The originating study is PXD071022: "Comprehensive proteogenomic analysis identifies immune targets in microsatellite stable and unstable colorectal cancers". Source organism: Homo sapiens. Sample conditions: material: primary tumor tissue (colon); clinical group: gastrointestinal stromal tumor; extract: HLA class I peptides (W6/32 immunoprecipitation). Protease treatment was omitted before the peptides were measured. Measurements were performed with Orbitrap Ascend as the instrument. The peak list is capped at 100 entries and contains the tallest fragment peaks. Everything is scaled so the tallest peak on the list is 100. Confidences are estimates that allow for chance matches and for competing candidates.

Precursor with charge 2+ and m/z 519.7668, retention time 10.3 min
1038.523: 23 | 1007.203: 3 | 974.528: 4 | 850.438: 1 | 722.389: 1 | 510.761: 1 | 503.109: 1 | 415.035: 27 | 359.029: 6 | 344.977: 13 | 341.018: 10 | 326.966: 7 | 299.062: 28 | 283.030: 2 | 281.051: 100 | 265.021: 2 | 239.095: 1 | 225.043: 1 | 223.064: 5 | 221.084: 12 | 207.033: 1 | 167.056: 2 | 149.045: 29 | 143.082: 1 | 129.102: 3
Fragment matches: 722.389 = y6 | 850.438 = y7 +Q | 129.102 = y1-H2O | 510.761 = parent-H2O 2+ | 1038.523 = parent
Proposed sequence: STQSKVM(ox)NK
Estimated confidence: very likely, 90%
Close rivals: n/a
Modified residues: oxidation on M7 | Monoisotopic mass: 1037.5175 Da | Error: +1.4 ppm | Measured neutral mass: 1037.519 Da | Order not shown by the fragments: S1-T2, S4-K9